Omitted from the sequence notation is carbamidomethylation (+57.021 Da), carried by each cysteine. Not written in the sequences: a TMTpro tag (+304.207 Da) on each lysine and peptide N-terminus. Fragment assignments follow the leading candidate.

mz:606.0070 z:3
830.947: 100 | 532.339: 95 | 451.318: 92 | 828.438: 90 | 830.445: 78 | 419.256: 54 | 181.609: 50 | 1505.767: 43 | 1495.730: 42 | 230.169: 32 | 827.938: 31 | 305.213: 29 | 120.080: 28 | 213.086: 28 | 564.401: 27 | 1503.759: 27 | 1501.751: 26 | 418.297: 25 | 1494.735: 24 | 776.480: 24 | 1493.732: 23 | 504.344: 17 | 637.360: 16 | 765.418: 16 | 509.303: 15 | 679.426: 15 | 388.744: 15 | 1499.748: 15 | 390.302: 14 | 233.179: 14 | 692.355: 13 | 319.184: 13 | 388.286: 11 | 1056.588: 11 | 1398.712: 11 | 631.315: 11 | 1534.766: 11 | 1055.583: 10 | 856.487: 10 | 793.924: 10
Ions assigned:
451.32,y1
305.21,cleaved tag
120.08,F immonium
564.40,y2
418.30,b1
390.30,a1
1398.71,y9
Best match: IFANTESYLK and a sodium ion in place of a proton (+21.982 Da), position not fixed by the fragments (confidence 25%); else NLEGEIQNYK (confidence 10%); else other (confidence 65%)

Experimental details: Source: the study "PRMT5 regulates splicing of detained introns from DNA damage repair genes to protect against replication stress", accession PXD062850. Material from Homo sapiens was analysed. Conditions of this sample: material: Merkel cell carcinoma cells. Digestion was done with trypsin. Measured on Orbitrap Eclipse (HCD).